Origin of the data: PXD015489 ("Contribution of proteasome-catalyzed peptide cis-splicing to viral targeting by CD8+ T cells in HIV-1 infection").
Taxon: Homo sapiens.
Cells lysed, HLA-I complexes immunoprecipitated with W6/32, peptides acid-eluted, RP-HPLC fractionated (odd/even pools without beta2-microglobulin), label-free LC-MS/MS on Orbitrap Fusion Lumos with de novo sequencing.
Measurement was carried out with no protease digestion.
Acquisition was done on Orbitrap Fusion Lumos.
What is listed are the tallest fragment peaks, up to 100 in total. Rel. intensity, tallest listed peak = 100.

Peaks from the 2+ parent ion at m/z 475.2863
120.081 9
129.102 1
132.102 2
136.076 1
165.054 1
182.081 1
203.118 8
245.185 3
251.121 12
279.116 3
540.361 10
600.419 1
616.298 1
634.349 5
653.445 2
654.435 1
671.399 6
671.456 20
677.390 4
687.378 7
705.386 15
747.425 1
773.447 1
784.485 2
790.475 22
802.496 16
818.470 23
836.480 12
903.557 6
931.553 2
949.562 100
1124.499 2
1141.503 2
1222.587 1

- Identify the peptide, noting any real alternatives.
  #1 FMARKALL (prob. 99%)

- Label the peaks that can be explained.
  120.081: immonium F
132.102: y1
245.185: y2
251.121: a2
279.116: b2
600.419: y5
634.349: b5
654.435: y6-NH3
671.456: y6
677.390: a6
687.378: b6-H2O
705.386: b6
790.475: a7
802.496: y7
818.470: b7
949.562: prec

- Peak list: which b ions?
  b2, b5, b6 and b7.

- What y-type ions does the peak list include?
  y1, y2, y5, y6 and y7.

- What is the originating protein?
  Apoptosis-enhancing nuclease (AEN, Q8WTP8), residues 40 to 47.

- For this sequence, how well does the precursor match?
  The calculated m/z is 475.2862, so the error is +0.2 ppm.